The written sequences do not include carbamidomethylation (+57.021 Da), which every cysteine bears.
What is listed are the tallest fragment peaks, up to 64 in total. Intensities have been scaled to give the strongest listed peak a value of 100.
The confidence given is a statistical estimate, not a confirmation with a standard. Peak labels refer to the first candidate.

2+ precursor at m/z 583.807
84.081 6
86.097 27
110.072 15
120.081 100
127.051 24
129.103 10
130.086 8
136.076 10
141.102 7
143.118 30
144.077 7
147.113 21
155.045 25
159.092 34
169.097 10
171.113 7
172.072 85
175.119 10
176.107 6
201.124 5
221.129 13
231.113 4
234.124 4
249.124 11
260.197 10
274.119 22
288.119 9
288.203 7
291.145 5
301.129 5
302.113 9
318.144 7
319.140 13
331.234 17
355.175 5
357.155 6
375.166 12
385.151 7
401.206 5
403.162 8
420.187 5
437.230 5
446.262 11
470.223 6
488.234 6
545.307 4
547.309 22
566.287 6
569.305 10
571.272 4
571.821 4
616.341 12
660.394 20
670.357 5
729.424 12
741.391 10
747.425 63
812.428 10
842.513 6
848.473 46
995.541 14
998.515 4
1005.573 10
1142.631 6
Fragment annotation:
147.113,y1
260.197,y2
331.234,y3
446.262,y4
547.309,y5
660.394,y6
747.425,y7
848.473,y8
995.541,y9
172.072,b2
319.140,b3
420.187,b4
129.103,y1-18
130.086,y1-17
155.045,b2-17
301.129,b3-18
302.113,b3-17
403.162,b4-17
144.077,a2
291.145,a3
201.124,internal-SL
221.129,internal-FT-28
231.113,internal-FT-18
249.124,internal-FT
288.119,internal-TDA
401.206,internal-LTDA
84.081,Imm-K-17
86.097,Imm-L/I
120.081,Imm-F
Likeliest peptide: GNFTSLTDALK (99%)
Modified residues: none
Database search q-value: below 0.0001
Protein: TonB-dependent receptor (Pden_2046, A1B3P4)
Residues: 78-88
Taxon: Paracoccus denitrificans
Observed mass: 1165.599 Da
Stretches of unproven order: G1-N2

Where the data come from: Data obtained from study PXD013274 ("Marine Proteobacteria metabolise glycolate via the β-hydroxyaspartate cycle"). Sample organism: Paracoccus denitrificans PD1222. Recorded for this sample: strain: PD1222; material: cells; time: mid-exponential phase; extract: SDS lysate, tryptic peptides (SP3). The protein sample was treated with trypsin for digestion. The data come from Q Exactive.